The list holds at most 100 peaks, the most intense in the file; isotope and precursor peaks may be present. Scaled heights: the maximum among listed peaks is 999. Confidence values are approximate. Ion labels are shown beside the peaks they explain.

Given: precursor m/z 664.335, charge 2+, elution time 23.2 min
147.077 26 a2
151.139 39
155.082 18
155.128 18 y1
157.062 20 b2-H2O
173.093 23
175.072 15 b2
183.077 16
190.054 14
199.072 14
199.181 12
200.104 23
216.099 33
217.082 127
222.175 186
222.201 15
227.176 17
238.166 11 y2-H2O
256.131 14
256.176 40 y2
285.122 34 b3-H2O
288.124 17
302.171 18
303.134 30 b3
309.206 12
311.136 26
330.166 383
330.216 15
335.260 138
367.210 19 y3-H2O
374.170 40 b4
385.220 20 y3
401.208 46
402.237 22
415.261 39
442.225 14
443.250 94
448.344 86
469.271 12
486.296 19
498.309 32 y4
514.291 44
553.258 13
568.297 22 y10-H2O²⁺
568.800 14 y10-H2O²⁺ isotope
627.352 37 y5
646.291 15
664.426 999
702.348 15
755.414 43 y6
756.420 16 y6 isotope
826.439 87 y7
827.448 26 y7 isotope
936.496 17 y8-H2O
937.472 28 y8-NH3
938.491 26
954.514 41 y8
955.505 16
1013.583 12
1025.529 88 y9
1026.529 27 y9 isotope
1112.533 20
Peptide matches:
  SSQAQAQELETK(+8) (prob. 99%)
Monoisotopic mass: 1326.6507 Da; Explained intensity: 22%; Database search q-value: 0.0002; Protein match: Equilibrative nucleoside transporter 2 (SLC29A2, Q14542); Location: 227-238; Measured neutral mass: 1326.655 Da; Order not fixed by the main ion series: none

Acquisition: The sample was prepared from Homo sapiens. Sample details: strain: HAP1; material: cells; dose: 5 µM; time: 4 hours; extract: diGly (ubiquitin remnant) peptide enrichment. The peptides come from proteins digested with trypsin. Instrument: Q Exactive Plus; fragmentation: HCD.